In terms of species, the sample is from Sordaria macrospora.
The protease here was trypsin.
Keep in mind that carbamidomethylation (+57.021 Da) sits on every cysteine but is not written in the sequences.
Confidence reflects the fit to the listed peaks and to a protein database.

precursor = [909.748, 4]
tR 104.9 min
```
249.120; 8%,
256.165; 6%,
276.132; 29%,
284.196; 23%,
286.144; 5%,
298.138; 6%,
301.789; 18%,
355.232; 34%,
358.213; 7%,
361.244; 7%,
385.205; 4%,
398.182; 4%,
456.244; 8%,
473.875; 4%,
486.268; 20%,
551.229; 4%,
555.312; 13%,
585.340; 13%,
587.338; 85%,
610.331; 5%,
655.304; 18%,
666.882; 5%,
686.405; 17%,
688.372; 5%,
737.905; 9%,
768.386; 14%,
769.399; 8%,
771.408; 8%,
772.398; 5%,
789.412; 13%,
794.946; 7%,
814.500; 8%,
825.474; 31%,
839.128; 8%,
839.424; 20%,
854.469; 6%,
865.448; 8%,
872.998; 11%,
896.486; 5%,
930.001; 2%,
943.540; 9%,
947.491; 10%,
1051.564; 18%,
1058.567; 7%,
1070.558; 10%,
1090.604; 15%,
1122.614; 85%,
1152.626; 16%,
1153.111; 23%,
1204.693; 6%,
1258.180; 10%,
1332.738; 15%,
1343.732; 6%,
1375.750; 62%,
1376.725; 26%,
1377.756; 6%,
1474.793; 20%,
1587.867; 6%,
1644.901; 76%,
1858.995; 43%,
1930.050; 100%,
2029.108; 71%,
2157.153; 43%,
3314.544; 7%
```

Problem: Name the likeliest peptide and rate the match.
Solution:
1) VIAAINKDPEAPIFQVADVGLVGDLFEKVPELTK (highly likely, 90%)

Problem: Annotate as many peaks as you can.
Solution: 256.165 is internal IAA; 276.132 is internal FQ; 284.196 is b3; 298.138 is internal PEA; 355.232 is b4; 358.213 is internal PIF; 361.244 is y3; 385.205 is internal VADV; 486.268 is internal PIFQ; 585.340 is internal PIFQV; 587.338 is y5; 610.331 is b12(2+); 666.882 is b13(2+); 686.405 is y6; 688.372 is y12(2+); 737.905 is y13(2+); 814.500 is y7; 825.474 is b8; 930.001 is y17(2+); 943.540 is y8; 1051.564 is b10; 1070.558 is y20-NH3(2+); 1090.604 is y9; 1122.614 is b11; 1152.626 is y21(2+); 1332.738 is b13; 1375.750 is y12; 1474.793 is y13; 1587.867 is y14; 1644.901 is y15; 1858.995 is y17; 1930.050 is y18; 2029.108 is y19; 2157.153 is y20

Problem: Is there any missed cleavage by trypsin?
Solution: It contains 2, located after K7 and K28.

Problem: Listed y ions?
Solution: y3, y5, y6, y7, y8, y9, y12, y13, y14, y15, y17, y18, y19, y20 and y21.

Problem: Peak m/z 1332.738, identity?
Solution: The signal at m/z 1332.738 corresponds to b13, namely the first 13 residues (VIAAINKDPEAPI), charge 1+.